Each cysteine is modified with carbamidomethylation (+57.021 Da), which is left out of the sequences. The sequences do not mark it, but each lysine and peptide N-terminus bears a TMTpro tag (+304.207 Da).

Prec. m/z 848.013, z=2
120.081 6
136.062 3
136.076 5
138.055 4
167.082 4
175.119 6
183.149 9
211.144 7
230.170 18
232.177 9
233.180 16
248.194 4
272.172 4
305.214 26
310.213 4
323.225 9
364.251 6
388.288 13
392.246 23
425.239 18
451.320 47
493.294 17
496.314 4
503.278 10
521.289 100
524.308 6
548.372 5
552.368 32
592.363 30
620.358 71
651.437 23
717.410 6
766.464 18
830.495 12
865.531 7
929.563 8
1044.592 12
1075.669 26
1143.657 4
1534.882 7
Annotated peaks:
  451.320 y1
  552.368 y2
  651.437 y3
  766.464 y4
  865.531 y5
  1075.669 y7
  392.246 b1
  521.289 b2
  620.358 b3
  717.410 b4
  830.495 b5
  929.563 b6
  1044.592 b7
  1143.657 b8
  503.278 b2-H2O
  364.251 a1
  493.294 a2
  592.363 a3
  183.149 PL-CO internal
  211.144 PL internal
  310.213 VPL internal
  425.239 PLVD internal
  524.308 PLVDV internal
  305.214 whole tag
Proposed peptides:
  SEVPLVDVTK - 99%
Monoisotopic mass: 1694.0111 Da; Bond coverage: 9 of 9; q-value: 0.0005; Protein's organism: Mus musculus; Neutral mass: 1694.011 Da; Stretches of unproven order: none

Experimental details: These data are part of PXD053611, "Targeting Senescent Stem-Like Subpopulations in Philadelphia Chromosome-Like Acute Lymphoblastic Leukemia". The sample was prepared from Mus musculus. Conditions of this sample: run type: fraction series; material: leukemia cells from xenograft; health: CRLF2-rearranged Ph-like B-cell acute lymphoblastic leukemia; treatment: ruxolitinib in vivo; extract: TiO2 phosphopeptide enrichment; mixed channels: ruxolitinib 0, 3, 7, 28, 56 days in two xenograft models; fraction: 18. The peptides result from digestion with trypsin. Instrument and fragmentation method: Q Exactive HF, HCD.